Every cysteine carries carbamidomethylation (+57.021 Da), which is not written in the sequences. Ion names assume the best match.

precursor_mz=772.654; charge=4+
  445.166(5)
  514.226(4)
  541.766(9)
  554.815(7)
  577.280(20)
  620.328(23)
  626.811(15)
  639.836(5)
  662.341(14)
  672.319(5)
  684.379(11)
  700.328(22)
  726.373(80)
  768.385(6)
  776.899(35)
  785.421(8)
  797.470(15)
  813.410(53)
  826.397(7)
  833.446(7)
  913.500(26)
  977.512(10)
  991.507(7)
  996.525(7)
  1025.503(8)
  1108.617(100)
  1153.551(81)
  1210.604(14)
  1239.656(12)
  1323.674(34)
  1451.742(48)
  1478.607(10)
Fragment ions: 541.766 b10^2+ | 554.815 y10^2+ | 577.280 b11^2+ | 620.328 y11^2+ | 626.811 b12^2+ | 662.341 b13^2+ | 684.379 y6 | 700.328 b6 | 726.373 y13^2+ | 768.385 p-NH3^4+ | 776.899 y14^2+ | 785.421 a7 | 797.470 y7 | 813.410 b7 | 833.446 y15^2+ | 1025.503 b9 | 1108.617 y10 | 1153.551 b11 | 1239.656 y11 | 1323.674 b13 | 1451.742 y13
Potential peptides:
#1 VRGEEEIPDGAVAVLTPDMPDVLSHVSVR, almost certain, 99%
PTMs: none
Formula: C133H219N37O45S
Backbone bonds with an ion: 14 of 28
Order not fixed by the main ion series: V1-E6, P8-D9, P17-D18, P20-V22, S24-R29

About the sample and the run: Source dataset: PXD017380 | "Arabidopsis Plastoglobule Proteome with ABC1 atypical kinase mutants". The sample analysed here came from Arabidopsis thaliana. Sample details: strain: Col-0; time: 2.5 weeks growth; medium: soil, 16 hour photoperiod. Protease used: trypsin. MS instrument: Q Exactive.